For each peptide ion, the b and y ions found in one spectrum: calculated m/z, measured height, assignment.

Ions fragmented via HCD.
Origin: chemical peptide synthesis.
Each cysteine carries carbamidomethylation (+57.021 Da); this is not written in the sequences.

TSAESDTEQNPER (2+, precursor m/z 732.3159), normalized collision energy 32
175.119	136	y1
189.087	232	b2
260.124	191	b3
304.162	33	y2
389.167	178	b4
401.214	573	y3
437.207	19	y7^2
476.199	26	b5
515.257	341	y4
538.236	13	y9^2
591.226	54	b6
602.757	23	y10^2
638.276	34	y11^2
643.316	328	y5
692.273	39	b7
772.358	291	y6
821.316	19	b8
873.406	461	y7
949.375	28	b9
988.433	427	y8
1063.417	17	b10
1075.465	999	y9
1204.508	395	y10
1275.545	247	y11
1362.577	24	y12

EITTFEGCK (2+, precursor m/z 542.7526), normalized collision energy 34
147.113	152	y1
243.134	169	b2
307.143	240	y2
320.642	12	y5^2
344.182	13	b3
364.165	780	y3
371.165	14	y6^2
493.208	541	y4
640.276	914	y5
741.324	587	y6
842.371	999	y7
955.455	14	y8

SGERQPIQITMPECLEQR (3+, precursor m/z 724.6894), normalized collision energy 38
145.061	21	b2
175.119	253	y1
279.635	34	b5^2
303.178	161	y2
328.162	123	b6^2
384.704	107	b7^2
430.204	113	b4
432.220	37	y3
448.733	134	b8^2
466.219	137	y7^2
505.275	25	b9^2
545.304	75	y4
555.799	36	b10^2
558.263	250	b5
705.335	211	y5
768.400	372	b7
834.377	173	y6
896.458	364	b8
931.430	999	y7
1009.543	25	b9
1062.471	162	y8
1110.590	62	b10
1163.518	150	y9
1276.602	33	y10

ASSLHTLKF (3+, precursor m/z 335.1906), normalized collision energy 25
159.076	181	b2
166.086	873	y1
294.181	286	y2
323.190	425	y5^2
379.732	185	y6^2
407.265	71	y3
423.248	491	y7^2
466.764	999	y8^2
508.313	277	y4
645.372	427	y5
758.456	67	y6

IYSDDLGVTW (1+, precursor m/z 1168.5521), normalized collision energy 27
277.155	159	b2
306.145	390	y2
479.214	176	b4
594.241	999	b5
707.325	397	b6
764.346	784	b7
863.415	639	b8
964.462	319	b9